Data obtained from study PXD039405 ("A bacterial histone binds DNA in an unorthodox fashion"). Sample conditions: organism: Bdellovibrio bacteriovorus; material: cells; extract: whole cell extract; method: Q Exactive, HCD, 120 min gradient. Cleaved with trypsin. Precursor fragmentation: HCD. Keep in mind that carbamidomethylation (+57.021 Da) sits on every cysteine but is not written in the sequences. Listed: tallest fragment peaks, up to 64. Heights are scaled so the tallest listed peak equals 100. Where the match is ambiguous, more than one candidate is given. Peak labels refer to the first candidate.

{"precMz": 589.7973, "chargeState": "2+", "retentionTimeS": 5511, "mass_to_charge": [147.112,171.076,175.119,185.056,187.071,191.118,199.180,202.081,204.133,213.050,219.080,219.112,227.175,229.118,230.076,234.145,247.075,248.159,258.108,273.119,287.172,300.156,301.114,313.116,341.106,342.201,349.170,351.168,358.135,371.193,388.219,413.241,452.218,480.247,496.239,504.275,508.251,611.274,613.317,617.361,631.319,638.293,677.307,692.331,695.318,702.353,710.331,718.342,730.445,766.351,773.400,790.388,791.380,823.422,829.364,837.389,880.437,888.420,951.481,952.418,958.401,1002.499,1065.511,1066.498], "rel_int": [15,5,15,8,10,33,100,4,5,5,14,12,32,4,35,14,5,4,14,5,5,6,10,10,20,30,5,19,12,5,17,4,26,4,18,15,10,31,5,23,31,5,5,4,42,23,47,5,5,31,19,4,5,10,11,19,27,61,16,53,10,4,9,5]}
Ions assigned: y1 = 147.112, a2 = 199.180, y2 = 204.133, b2 = 227.175, int(DAA) = 258.108, y3-CH4SO = 287.172, int(LDA) = 300.156, b3 = 342.201, y3 = 351.168, int(LDAA) = 371.193, y4-CH4SO = 388.219, b4 = 413.241, y4 = 452.218, y6-CH4SO = 631.319, y5 = 638.293, y6-H2O = 677.307, y6 = 695.318, y7-CH4SO = 702.353, y7 = 766.351, y8 = 837.389, y9-CH4SO = 888.420, y9 = 952.418, y10 = 1065.511
Top candidate: LLDAAGWTM[Oxidation]GK
Reliability: near certain
Calculated mass: 1177.5801 Da; Share of listed intensity explained: 52%; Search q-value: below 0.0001; Protein: ABC transporter substrate-binding protein (B9G79_08215, A0A1Z3N7X4); Location: 375-385; Organism: Bdellovibrio bacteriovorus; Neutral mass: 1177.580 Da
Likely co-fragmented peptide: DNAGIVDFDSK (2+), giving b2 = 230.076, y2 = 234.145, b3 = 301.114, y3 = 349.170, b4 = 358.135, y4 = 496.239, y6 = 710.331, y7 = 823.422, y8 = 880.437, y9 = 951.481